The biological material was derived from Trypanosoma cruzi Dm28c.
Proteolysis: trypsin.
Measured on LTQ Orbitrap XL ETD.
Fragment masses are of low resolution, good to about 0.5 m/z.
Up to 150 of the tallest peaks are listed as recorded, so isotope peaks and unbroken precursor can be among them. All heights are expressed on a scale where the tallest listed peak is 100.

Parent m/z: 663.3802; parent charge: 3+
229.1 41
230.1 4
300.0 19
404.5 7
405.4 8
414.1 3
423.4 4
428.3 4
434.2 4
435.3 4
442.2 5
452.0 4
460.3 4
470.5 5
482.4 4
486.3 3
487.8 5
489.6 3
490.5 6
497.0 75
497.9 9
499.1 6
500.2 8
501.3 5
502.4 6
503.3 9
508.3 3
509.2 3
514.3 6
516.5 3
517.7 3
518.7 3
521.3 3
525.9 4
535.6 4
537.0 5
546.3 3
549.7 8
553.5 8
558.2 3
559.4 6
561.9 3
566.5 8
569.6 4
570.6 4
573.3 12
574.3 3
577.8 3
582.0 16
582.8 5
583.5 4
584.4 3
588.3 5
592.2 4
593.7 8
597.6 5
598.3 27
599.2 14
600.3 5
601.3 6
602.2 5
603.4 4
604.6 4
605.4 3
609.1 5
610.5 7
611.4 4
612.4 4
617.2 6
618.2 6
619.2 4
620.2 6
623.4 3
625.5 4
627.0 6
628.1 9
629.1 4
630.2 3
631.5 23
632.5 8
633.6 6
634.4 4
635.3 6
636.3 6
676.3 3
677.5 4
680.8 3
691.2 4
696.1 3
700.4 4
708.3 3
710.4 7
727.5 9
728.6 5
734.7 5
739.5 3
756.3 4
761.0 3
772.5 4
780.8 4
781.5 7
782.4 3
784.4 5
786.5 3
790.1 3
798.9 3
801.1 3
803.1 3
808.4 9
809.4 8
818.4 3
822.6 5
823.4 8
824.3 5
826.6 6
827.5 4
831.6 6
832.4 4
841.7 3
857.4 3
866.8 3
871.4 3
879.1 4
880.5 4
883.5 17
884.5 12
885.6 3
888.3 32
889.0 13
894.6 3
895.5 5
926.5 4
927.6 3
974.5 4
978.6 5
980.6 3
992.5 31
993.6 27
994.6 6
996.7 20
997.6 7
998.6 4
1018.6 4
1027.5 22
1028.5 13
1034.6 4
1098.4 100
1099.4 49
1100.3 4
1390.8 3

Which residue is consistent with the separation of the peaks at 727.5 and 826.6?
The spacing of 99.1 matches valine (V), whose residue mass is 99.1.

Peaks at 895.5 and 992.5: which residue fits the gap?
The gap comes to 97.0. The residue that fits is proline (P), residue mass 97.1.

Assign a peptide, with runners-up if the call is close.
NVLTSLVVGIPSPLPPPC(cam)K (99%)

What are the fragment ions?
b4 (428.3), y9 2+ (497.0), y11-NH3 2+ or y11-H2O 2+ (573.3), y11 2+ or b12-H2O 2+ (582.0), y5 (598.3), y5 13C (599.2), y12 2+ (631.5), b7 (727.5), b7 13C (728.6), y7 (808.4), b8 (826.6), b8 13C (827.5), b9 (883.5), b9 13C (884.5), y17 2+ (888.3), y8 (895.5), y9 (992.5), b10 (996.7), b10 13C (997.6), b14 (1390.8)

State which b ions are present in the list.
b4, b7, b8, b9, b10 and b14.

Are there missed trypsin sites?
Missed cleavages: none.